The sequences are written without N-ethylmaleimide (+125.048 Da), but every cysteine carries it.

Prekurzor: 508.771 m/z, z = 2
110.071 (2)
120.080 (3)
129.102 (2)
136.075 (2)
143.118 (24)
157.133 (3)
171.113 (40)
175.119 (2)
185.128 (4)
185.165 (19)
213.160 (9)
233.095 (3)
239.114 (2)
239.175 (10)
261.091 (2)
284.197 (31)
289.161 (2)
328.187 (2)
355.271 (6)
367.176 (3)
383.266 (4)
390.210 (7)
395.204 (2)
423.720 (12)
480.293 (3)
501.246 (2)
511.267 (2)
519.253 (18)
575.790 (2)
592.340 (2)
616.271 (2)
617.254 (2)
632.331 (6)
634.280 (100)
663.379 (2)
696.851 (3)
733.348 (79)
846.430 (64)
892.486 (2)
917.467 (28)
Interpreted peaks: 175.12 -> y1, 289.16 -> y2, 390.21 -> y3, 519.25 -> y4, 634.28 -> y5, 733.35 -> y6, 367.18 -> y6++, 846.43 -> y7, 423.72 -> y7++, 917.47 -> y8, 171.11 -> b2, 284.20 -> b3, 383.27 -> b4, 501.25 -> y4-H2O, 616.27 -> y5-H2O, 617.25 -> y5-NH3, 143.12 -> a2, 355.27 -> a4, 157.13 -> internal-AL-CO, 185.13 -> internal-AL, 185.17 -> internal-LV-CO, 213.16 -> internal-LV, 328.19 -> internal-LVD
Proposed peptide: VALVDETNR (prob. 99%)
Modifications: none
Formula: C42H73N13O16
Calculated mass: 1015.5298 Da
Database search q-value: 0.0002

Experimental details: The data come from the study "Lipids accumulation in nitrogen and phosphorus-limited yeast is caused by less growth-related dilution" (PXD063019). Species listed for the study: Yarrowia lipolytica and Rhodotorula toruloides. Experimental condition: strain: IFO0880; material: cells; method: label-free data-dependent acquisition, Orbitrap Fusion Lumos. Protease used: trypsin. The data were collected using HCD fragmentation.